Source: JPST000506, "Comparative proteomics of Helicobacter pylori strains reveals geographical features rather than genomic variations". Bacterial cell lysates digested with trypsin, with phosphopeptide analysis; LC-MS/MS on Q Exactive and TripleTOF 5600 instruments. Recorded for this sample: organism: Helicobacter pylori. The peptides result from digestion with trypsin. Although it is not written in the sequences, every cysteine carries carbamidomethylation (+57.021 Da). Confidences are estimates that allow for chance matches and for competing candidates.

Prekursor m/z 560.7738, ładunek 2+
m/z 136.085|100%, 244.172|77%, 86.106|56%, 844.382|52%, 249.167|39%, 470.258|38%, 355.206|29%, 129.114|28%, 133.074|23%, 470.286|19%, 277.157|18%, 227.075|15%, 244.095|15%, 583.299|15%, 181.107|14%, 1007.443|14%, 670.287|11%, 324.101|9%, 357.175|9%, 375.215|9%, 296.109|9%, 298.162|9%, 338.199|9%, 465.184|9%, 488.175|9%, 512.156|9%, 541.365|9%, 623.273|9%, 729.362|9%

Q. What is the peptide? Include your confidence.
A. LYDQMPEPK [99%]

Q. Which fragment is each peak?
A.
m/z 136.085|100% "unknown", 244.172|77% "unknown", 86.106|56% "unknown", 844.382|52% "y7", 249.167|39% "unknown", 470.258|38% "y4", 355.206|29% "unknown", 129.114|28% "unknown", 133.074|23% "unknown", 470.286|19% "unknown", 277.157|18% "unknown", 227.075|15% "unknown", 244.095|15% "unknown", 583.299|15% "unknown", 181.107|14% "unknown", 1007.443|14% "y8", 670.287|11% "unknown", 324.101|9% "unknown", 357.175|9% "unknown", 375.215|9% "unknown", 296.109|9% "unknown", 298.162|9% "unknown", 338.199|9% "unknown", 465.184|9% "unknown", 488.175|9% "unknown", 512.156|9% "unknown", 541.365|9% "unknown", 623.273|9% "unknown", 729.362|9% "y6"

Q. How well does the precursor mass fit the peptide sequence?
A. The calculated m/z equals 560.7708; accordingly, the error equals +5.4 ppm.

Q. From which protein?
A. NADH-quinone oxidoreductase subunit B (nuoB, O25851, Helicobacter pylori), residues 81 to 89.

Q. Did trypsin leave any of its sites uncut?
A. None were missed.